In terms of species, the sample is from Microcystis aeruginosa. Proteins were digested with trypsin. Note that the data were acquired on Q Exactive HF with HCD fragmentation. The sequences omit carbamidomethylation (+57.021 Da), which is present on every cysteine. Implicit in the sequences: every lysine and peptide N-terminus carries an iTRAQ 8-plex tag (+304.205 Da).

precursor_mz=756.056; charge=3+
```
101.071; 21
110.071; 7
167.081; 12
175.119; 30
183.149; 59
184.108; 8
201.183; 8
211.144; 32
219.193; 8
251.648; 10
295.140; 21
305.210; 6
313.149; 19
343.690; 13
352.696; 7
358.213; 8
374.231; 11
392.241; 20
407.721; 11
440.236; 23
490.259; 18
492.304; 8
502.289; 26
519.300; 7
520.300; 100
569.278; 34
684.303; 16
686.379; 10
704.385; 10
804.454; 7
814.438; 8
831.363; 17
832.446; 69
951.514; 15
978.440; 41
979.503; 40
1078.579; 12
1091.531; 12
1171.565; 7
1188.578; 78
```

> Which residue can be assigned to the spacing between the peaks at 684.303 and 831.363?
Taking the difference yields 147.060, in agreement with phenylalanine (F), residue mass 147.068.

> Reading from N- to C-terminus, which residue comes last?
The residue is arginine (R).

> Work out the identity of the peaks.
175.119 [y1 +R]; 440.236 [y4 +AGH]; 569.278 [y5 +E]; 684.303 [y6 +D]; 831.363 [y7 +F]; 978.440 [y8 +F]; 1091.531 [y9 +I]; 1188.578 [y10 +P]; 392.241 [b1 +S]; 520.300 [b2 +Q]; 704.385 [b4 +PS]; 832.446 [b5 +Q]; 979.503 [b6 +F]; 1078.579 [b7 +V]; 1171.565 [y10-NH3]; 502.289 [b2-H2O]; 686.379 [b4-H2O]; 814.438 [b5-H2O]; 492.304 [a2]; 804.454 [a5]; 951.514 [a6]; 183.149 [int. PI-CO]; 211.144 [int. PI]; 295.140 [int. QPS-H2O]; 313.149 [int. QPS]; 358.213 [int. PIF]; 101.071 [immonium Q]; 110.071 [immonium H]; 305.210 [tag ion]

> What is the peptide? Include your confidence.
* SQPSQFVPIFFDEAGHR - firm

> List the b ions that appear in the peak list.
b1, b2, b4, b5, b6 and b7.

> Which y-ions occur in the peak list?
y1, y4, y5, y6, y7, y8, y9 and y10.

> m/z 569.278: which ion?
m/z 569.278 is labelled y5, which refers to the last 5 residues (EAGHR), charge 1+.

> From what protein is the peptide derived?
Transketolase (MAE_61820, B0JKF0), residues 77 to 93.